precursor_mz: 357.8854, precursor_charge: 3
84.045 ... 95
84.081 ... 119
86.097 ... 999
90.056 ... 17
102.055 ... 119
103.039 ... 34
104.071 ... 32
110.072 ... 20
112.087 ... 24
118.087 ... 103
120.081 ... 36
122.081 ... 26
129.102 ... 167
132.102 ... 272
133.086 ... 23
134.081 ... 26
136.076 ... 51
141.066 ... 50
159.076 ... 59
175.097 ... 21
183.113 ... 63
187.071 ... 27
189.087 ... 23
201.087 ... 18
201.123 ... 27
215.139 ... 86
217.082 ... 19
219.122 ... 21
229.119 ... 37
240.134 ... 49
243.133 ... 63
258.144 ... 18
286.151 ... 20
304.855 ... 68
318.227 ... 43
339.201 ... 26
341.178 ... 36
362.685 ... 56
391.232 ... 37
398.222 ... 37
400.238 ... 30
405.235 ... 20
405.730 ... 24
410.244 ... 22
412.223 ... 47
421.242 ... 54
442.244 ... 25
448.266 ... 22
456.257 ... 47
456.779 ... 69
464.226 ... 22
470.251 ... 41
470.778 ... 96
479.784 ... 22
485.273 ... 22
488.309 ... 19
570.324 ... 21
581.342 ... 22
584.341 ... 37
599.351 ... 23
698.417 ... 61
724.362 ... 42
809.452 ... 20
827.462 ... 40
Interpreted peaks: 132.102: y1 +L | 488.309: y4 +KEV | 479.784: y8++ | 243.133: b2 +LE | 485.273: b4 +KN | 584.341: b5 +V | 421.242: b7++ +KE | 470.778: b8++ +V | 215.139: a2 | 201.123: internal-EV-CO | 229.119: internal-EV | 240.134: internal-EK-H2O | 258.144: internal-EK | 84.045: imm E-H2O | 84.081: imm K-NH3 | 86.097: imm L/I | 102.055: imm E
Candidate sequences:
1. LEKNVKEVL, 99%
Formula: C48H86N12O15
Mass error: +0.8 ppm
Cleavages seen: 6 of 8
Species: Homo sapiens
Order taken from the database: K3-N4, K6-E7

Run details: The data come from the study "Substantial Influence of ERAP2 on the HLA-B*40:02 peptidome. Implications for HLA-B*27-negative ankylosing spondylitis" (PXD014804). Organism: Homo sapiens. The study asks how the aminopeptidase ERAP2 shapes the peptide repertoire presented by HLA-B*40:02, an MHC class I allele linked to ankylosing spondylitis. HLA-B*40:02-bound peptides from wild-type and CRISPR ERAP2-knockout C1R-B*40:02 transfectant cells were compared by label-free quantitative LC-MS/MS, with three independent preparations per cell line. Conditions of this sample: strain: HMy2.C1R transfected with HLA-B*40:02; material: B lymphoblastoid cells; extract: HLA class I-bound peptides (W6/32 immunoaffinity, acid elution). No protease was used to prepare these peptides. Fragmentation: HCD; instrument: Q Exactive.